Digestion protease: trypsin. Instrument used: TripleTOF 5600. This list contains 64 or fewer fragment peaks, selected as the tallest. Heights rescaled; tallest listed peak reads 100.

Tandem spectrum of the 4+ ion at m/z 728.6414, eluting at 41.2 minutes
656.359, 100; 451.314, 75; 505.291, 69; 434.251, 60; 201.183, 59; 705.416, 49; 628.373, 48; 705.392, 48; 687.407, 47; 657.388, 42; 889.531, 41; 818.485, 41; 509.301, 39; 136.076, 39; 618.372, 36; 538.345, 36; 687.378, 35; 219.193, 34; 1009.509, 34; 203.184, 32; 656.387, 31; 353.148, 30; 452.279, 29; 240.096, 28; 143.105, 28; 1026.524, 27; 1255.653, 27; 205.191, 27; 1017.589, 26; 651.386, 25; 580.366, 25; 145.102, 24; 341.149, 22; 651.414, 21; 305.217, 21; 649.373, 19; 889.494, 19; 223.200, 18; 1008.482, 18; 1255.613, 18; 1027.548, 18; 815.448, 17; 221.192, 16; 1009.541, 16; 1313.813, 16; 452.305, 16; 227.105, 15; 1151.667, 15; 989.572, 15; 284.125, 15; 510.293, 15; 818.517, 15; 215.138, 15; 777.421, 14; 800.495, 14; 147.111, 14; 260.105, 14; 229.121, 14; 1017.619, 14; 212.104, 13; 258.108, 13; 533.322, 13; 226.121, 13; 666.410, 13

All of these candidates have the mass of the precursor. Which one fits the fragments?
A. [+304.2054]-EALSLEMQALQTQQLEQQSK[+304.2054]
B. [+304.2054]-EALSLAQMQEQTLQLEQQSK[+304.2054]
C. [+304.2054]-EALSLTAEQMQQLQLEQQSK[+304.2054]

[+304.2054]-EALSLAQMQEQTLQLEQQSK[+304.2054], candidate B. Matched b and y ion counts: 8 for A, 10 for B and 8 for C.

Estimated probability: 99%
Ions assigned:
mz,ion
434.251,b1
451.314,y1
505.291,b2
510.293,y6-NH3^2+
538.345,y2
618.372,b3
649.373,y3-NH3
666.410,y3
687.407,b4-H2O
705.416,b4
800.495,b5-H2O
818.485,b5
889.531,b6
1017.589,b7